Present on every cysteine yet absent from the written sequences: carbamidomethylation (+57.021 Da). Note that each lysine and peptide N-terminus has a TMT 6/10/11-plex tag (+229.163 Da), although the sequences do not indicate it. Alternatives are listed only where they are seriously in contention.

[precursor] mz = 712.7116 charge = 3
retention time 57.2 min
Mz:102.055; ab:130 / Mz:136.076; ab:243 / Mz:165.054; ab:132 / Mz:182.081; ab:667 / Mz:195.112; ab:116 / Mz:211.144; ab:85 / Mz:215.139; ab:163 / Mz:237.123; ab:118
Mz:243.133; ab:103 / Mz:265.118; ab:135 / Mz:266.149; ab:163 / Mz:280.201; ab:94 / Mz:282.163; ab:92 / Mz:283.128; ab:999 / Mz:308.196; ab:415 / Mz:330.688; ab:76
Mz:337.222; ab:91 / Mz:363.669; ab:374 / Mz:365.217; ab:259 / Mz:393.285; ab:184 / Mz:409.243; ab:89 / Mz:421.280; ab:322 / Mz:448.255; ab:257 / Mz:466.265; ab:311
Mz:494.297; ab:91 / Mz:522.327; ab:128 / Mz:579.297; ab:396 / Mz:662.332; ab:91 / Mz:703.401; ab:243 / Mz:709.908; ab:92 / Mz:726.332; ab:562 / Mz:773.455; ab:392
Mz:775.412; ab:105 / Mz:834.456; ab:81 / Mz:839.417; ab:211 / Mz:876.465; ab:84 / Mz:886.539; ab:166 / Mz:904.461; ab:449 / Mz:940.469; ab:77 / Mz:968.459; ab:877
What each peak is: 182.081 -> y1, 283.128 -> y2, 703.401 -> y6, 579.297 -> b3, 726.332 -> b4, 839.417 -> b5, 968.459 -> b6, 265.118 -> y2-H2O, 662.332 -> b4-CH4SO, 775.412 -> b5-CH4SO, 904.461 -> b6-CH4SO, 940.469 -> a6, 195.112 -> internal-PP, 211.144 -> internal-PL, 215.139 -> internal-IT, 243.133 -> internal-LE, 266.149 -> internal-PPA, 308.196 -> internal-PPL, 365.217 -> internal-PPAV, 409.243 -> internal-TPPL, 421.280 -> internal-PPLI, 466.265 -> internal-PPAVT, 522.327 -> internal-PPLIT, 102.055 -> imm E, 136.076 -> imm Y
What it could be:
1. DSFM[+15.9949]LEPPAVTPPLITY: probable
PTMs: oxidation on M4; Formula: C97[13C]4H155N18[15N]O29S; Calculated mass: 2135.1063 Da; Mass error: +3.1 ppm; Bonds covered: 7 of 16; Protein: Elongation factor G (fusA, A0A6P1ZPD8); Location: 385-401; Neutral mass: 2135.113 Da; Specificity: one end was not made by the enzyme; Order not shown by the fragments: D1-F3, P7-T11, P12-I15

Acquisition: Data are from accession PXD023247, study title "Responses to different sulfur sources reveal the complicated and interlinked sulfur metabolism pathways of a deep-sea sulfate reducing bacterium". The origin of the sample is Oceanidesulfovibrio marinus. Sample details: run type: fraction series; strain: CS1; material: cells. The proteins underwent trypsin digestion. Instrument used: Q Exactive Plus. Fragmentation used: HCD.